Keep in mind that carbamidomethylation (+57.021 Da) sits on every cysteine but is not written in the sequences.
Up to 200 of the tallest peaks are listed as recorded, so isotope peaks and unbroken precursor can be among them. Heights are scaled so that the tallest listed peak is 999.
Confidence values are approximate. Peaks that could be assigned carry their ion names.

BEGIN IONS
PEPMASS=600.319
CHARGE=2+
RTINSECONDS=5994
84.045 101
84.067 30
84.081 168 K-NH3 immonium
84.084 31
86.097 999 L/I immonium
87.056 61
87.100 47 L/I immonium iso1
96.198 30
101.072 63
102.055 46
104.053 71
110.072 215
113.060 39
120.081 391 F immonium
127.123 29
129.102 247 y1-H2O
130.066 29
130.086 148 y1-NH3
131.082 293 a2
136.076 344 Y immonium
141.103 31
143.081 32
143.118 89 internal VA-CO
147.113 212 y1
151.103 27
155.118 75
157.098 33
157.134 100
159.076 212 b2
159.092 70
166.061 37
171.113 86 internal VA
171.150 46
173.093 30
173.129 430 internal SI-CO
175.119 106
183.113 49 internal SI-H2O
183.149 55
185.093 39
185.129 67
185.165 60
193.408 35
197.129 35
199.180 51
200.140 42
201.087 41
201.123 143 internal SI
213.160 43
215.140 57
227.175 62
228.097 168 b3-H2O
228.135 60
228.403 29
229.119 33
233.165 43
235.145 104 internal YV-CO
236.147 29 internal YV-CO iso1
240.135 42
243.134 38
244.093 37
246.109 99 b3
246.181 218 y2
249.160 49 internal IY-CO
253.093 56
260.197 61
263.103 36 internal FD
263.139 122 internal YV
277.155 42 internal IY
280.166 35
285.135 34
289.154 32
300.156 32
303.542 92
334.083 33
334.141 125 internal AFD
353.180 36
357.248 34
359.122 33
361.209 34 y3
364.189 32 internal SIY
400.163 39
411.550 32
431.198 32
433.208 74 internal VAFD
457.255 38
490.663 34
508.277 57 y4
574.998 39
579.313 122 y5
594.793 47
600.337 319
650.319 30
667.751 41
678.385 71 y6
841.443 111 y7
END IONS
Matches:
1. SASIYVAFDVK - almost certain
Modified residues: none | Bond coverage: 9 of 10 | Organism: Staphylococcus aureus | Order not shown by the fragments: S1-A2

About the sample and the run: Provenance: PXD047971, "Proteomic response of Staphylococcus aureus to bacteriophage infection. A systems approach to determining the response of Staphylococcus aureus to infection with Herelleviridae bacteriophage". Origin (species): Staphylococcus aureus. Sample conditions: strain: SA191REV (sequence type 239); material: cells; medium: LB. Protease for the digest: trypsin. Acquisition instrument: Q Exactive HF.